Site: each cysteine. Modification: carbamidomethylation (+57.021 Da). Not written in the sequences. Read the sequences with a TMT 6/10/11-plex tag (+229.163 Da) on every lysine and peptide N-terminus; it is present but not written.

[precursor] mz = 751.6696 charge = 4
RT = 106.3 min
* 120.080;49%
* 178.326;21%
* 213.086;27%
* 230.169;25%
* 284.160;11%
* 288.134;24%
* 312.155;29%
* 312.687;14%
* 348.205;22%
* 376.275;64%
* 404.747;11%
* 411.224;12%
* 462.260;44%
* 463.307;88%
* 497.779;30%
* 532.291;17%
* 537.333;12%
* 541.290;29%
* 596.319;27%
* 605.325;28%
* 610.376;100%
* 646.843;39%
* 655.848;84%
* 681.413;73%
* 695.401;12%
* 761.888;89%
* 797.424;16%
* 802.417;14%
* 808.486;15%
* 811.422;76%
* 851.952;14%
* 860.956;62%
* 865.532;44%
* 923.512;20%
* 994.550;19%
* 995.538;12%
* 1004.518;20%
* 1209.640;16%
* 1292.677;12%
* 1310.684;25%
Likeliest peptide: GIHSAIDASQTPDVVFASILAAFSK (0.99)
Precursor error: +0.3 ppm | Measured neutral mass: 3002.649 Da | Order not shown by the fragments: G1-H3, P12-D13, F16-I19, L20-A21
Marked peaks:
* 120.080;49% "imm F"
* 178.326;21% "unassigned"
* 213.086;27% "int. PD"
* 230.169;25% "tag ion"
* 284.160;11% "unassigned"
* 288.134;24% "unassigned"
* 312.155;29% "int. PDV"
* 312.687;14% "b4++"
* 348.205;22% "b5++"
* 376.275;64% "y1"
* 404.747;11% "b6++"
* 411.224;12% "int. PDVV"
* 462.260;44% "b7++"
* 463.307;88% "y2"
* 497.779;30% "b8++"
* 532.291;17% "b9-H2O++"
* 537.333;12% "b3"
* 541.290;29% "b9++"
* 596.319;27% "b10-H2O++"
* 605.325;28% "b10++"
* 610.376;100% "y3"
* 646.843;39% "b11-H2O++"
* 655.848;84% "b11++"
* 681.413;73% "y4"
* 695.401;12% "b5"
* 761.888;89% "b13++"
* 797.424;16% "unassigned"
* 802.417;14% "b14-H2O++"
* 808.486;15% "b6"
* 811.422;76% "b14++"
* 851.952;14% "b15-H2O++"
* 860.956;62% "b15++"
* 865.532;44% "y6"
* 923.512;20% "b7"
* 994.550;19% "b8"
* 995.538;12% "unassigned"
* 1004.518;20% "b18-H2O++"
* 1209.640;16% "b10"
* 1292.677;12% "b11-H2O"
* 1310.684;25% "b11"

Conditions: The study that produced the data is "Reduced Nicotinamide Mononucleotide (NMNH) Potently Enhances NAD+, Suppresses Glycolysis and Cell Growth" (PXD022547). The sample was taken from Homo sapiens. Experimental condition: material: cultured cells. The proteins had been digested by trypsin. The spectra come from Orbitrap Fusion Lumos, and fragmentation was by HCD.